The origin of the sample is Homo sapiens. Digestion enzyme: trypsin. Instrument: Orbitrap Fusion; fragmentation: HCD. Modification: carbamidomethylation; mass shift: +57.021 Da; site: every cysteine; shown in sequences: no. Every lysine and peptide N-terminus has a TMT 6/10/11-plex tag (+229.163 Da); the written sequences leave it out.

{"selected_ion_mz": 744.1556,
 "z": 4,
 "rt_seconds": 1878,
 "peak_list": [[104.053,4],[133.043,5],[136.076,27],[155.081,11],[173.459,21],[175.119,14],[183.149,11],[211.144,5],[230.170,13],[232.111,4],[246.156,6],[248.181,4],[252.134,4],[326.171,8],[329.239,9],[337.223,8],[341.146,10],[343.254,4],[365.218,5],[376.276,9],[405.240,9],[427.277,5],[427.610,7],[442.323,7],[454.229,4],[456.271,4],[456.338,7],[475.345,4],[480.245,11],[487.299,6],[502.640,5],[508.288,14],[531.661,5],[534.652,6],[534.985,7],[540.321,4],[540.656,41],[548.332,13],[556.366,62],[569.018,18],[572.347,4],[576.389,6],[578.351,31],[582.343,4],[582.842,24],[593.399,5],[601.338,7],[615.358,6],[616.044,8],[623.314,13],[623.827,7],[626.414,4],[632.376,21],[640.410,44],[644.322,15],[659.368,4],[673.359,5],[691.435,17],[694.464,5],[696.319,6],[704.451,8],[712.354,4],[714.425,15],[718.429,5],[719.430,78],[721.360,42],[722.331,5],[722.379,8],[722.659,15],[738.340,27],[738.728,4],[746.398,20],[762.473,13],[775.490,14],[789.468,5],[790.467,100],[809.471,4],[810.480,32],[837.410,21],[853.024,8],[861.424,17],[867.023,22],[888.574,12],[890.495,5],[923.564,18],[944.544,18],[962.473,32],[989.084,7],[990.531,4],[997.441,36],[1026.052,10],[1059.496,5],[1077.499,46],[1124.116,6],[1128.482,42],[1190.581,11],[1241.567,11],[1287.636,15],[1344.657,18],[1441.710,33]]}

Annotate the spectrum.
b7++: 640.410
y9: 1128.482
b10+++: 540.656
y8: 997.441
b10++: 810.480
b11+++: 578.351
immonium Y: 136.076
y6: 738.340
b11++: 867.023
y7: 837.410
b12++: 923.564
y4: 508.288
y1: 175.119
intact tag: 230.170
y5: 623.314
y10: 1241.567
internal PEN: 341.146
b5++: 405.240
b12+++: 616.044
y16+++: 722.379
b13++: 989.084
b7+++ 13C: 427.610
b2: 456.338
b3: 593.399
b7+++: 427.277
immonium C(cam): 133.043
b9+++: 502.640
b1: 343.254
internal PENI: 454.229
b5: 809.471
immonium M: 104.053

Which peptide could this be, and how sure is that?
IIHTDIKPENILMCVDDAYVR (0.99)
Another precursor seems to contribute: VLNYAPGPLDTDMQQLAR, 3+, precursor 744.40. Ions: y2 246.156, b2 442.323, y4 487.299, b3 556.366, y5 615.358, b4 719.430, y6 746.398, b5 790.467, y7 861.424, b7 944.544, y8 962.473, y9 1077.499, y10 1190.581, y11 1287.636, y12 1344.657, y13 1441.710